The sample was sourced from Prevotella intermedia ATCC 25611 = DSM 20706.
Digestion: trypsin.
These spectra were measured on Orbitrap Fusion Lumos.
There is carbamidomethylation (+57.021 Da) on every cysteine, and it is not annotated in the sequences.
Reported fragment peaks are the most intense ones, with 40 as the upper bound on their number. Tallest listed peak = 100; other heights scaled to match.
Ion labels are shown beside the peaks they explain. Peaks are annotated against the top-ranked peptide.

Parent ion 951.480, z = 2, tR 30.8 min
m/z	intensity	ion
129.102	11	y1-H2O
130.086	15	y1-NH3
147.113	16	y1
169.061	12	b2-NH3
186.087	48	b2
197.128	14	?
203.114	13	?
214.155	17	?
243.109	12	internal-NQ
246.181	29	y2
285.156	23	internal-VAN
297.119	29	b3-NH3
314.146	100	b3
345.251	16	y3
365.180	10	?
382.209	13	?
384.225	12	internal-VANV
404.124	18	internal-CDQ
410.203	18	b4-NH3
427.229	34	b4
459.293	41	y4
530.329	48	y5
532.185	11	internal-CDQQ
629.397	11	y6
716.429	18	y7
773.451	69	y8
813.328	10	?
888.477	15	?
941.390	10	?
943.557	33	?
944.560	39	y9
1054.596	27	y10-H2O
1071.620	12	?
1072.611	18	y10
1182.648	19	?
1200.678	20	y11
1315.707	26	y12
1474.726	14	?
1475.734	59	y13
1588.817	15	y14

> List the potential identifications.
ANQLCDQQK(carb)GSVANVVK 0.90

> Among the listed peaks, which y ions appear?
y1, y2, y3, y4, y5, y6, y7, y8, y9, y10, y11, y12, y13 and y14.

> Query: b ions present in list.
b2, b3 and b4.